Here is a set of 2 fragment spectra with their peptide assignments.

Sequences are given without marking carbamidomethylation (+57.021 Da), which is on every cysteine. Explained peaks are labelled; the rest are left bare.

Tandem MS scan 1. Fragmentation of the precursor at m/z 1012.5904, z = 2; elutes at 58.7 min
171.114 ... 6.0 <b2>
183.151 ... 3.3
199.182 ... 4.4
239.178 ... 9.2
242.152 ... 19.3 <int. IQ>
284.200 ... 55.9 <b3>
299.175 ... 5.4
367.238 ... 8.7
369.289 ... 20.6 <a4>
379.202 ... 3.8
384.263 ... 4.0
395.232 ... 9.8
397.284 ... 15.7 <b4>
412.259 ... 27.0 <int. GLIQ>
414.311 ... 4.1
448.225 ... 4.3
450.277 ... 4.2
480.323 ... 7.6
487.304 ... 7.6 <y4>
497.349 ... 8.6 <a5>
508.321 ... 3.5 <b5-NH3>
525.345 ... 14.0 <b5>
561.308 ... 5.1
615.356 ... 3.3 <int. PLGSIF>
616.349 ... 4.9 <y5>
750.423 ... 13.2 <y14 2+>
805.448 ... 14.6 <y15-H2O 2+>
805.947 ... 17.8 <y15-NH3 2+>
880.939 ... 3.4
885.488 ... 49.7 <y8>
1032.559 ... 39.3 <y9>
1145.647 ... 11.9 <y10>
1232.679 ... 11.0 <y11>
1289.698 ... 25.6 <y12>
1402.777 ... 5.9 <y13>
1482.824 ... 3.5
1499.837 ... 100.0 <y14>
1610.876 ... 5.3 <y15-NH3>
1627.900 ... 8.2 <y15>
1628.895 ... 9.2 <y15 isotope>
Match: IGLIQPLGSIFPTAELQAR (99%)
Intensity explained: 86%

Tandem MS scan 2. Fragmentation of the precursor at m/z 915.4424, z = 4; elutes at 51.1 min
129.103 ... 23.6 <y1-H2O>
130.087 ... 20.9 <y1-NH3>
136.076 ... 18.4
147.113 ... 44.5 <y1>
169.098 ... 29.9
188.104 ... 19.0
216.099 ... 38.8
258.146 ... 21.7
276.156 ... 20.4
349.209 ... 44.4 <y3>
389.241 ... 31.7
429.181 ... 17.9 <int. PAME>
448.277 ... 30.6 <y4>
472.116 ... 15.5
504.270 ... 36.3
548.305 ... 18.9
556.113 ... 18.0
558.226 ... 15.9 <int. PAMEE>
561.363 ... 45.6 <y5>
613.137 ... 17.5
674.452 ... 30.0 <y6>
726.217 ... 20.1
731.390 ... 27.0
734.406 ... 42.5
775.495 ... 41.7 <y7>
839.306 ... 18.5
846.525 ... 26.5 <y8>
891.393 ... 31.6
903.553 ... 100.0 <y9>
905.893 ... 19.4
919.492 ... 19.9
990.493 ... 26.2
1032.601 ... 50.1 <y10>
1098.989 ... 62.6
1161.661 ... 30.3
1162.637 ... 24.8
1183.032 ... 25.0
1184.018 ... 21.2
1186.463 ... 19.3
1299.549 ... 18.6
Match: [+42.0106]-EDCIKSKPKVDSDHCFPLPAMEEGATILVTTK (90%)
Intensity explained: 41%

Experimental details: The sample was sourced from Homo sapiens. Frag. method: HCD.